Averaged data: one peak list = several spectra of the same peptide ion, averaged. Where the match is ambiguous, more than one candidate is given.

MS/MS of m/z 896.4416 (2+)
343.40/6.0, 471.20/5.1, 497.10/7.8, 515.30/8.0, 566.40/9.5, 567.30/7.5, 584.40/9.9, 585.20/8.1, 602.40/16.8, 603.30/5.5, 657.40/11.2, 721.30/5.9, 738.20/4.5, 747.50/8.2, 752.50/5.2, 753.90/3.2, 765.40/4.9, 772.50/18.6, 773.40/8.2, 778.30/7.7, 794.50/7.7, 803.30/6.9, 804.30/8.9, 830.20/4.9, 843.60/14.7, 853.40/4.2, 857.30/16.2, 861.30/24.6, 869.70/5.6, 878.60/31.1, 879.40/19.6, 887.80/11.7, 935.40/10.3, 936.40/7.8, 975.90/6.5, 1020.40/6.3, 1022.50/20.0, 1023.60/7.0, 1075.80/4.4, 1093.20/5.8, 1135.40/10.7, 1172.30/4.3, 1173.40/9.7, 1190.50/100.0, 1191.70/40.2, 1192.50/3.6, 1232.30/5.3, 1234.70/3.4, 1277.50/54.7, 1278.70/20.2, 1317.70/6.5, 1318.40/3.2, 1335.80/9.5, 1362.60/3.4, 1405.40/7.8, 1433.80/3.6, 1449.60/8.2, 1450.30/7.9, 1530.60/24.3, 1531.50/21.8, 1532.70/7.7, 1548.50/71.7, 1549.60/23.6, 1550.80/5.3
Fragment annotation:
m/z 343.40: y3
m/z 657.40: y6
m/z 772.50: y7
m/z 935.40: y8
m/z 1022.50: y9
m/z 1190.50: y11
m/z 1277.50: y12
m/z 803.30: y15^2
m/z 861.30: y16^2
m/z 515.30: b5
m/z 602.40: b6
m/z 857.30: b9
m/z 1020.40: b10
m/z 1135.40: b11
m/z 1449.60: b14
m/z 1548.50: b15
m/z 1173.40: y11-17
m/z 497.10: b5-18
m/z 1317.70: b13-18
m/z 1318.40: b13-17
m/z 1530.60: b15-18
m/z 603.30: b6 iso1
m/z 773.40: y7 iso1
m/z 936.40: y8 iso1
m/z 1023.60: y9 iso1
m/z 1191.70: y11 iso1
m/z 1278.70: y12 iso1
m/z 1531.50: b15-18 iso1
m/z 1549.60: b15 iso1
Possible peptides: {"ADLSQSPASYDSLNVPK": "99%"}
Elemental formula: C77H122N20O29
Monoisotopic mass: 1790.8687 Da
Matched intensity: 68%
Backbone bonds with an ion: 10 of 16
Order not shown by the fragments: L3-Q5, P7-A8, S12-N14, P16-K17

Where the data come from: Derived from Schizosaccharomyces pombe. Fragmentation was carried out by CID. Fragments were measured at unit resolution, so match them within 0.5 m/z.